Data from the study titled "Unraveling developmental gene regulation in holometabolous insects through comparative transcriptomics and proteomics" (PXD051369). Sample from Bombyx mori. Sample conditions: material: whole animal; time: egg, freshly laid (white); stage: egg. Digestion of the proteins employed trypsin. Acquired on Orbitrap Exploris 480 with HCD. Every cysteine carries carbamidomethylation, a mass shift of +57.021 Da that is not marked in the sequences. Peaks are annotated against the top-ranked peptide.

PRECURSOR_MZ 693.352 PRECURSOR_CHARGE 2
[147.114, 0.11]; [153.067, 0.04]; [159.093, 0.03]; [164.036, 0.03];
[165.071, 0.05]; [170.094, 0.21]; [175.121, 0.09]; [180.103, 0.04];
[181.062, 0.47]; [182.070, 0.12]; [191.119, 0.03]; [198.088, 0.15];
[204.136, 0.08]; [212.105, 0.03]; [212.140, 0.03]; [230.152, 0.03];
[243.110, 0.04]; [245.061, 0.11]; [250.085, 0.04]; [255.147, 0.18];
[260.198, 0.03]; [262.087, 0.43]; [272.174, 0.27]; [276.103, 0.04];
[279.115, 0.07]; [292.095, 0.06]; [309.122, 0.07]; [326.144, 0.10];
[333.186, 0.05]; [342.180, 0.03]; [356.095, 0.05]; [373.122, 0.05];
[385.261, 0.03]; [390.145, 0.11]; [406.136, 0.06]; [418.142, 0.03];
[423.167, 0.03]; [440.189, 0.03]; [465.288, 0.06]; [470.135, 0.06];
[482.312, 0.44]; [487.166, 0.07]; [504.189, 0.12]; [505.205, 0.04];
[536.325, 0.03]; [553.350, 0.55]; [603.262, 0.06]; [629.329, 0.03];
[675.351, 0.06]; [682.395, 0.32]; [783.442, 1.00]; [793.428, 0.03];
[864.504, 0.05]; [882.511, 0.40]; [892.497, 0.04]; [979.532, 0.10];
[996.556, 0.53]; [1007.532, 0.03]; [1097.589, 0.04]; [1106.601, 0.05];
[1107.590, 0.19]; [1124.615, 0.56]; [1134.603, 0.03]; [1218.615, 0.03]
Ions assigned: y_1+ 175.121, b_2-CH4SO+ 198.088, internal-QN 243.110, b_2-NH3+ 245.061, y_2-NH3+ 255.147, b_2+ 262.087, y_2+ 272.174, internal-M[+15.9949]Q 276.103, y_6-NH3++ 333.186, internal-QNV 342.180, b_3-NH3+ 373.122, y_3+ 385.261, b_3+ 390.145, b_4-CH4SO+ 440.189, y_4-NH3+ 465.288, y_4+ 482.312, b_4-NH3+ 487.166, b_4+ 504.189, y_5-NH3+ 536.325, y_5+ 553.350, b_5+ 603.262, y_6+ 682.395, y_7+ 783.442, y_8-H2O+ 864.504, y_8+ 882.511, y_9-NH3+ 979.532, y_9+ 996.556, y_10-H2O+ 1106.601, y_10-NH3+ 1107.590, y_10+ 1124.615
Peptide call: NM[+15.9949]QNVTEAPLPR, high
Modified residues: oxidation on M2
Calculated mass: 1384.6769 Da
Matched intensity: 73%
Protein: Proteasome beta subunit (100101166, Q1HQ18)
Location: 176-187
Organism: Bombyx mori
Measured neutral mass: 1384.689 Da
Residues whose order the peaks leave open: N1-M2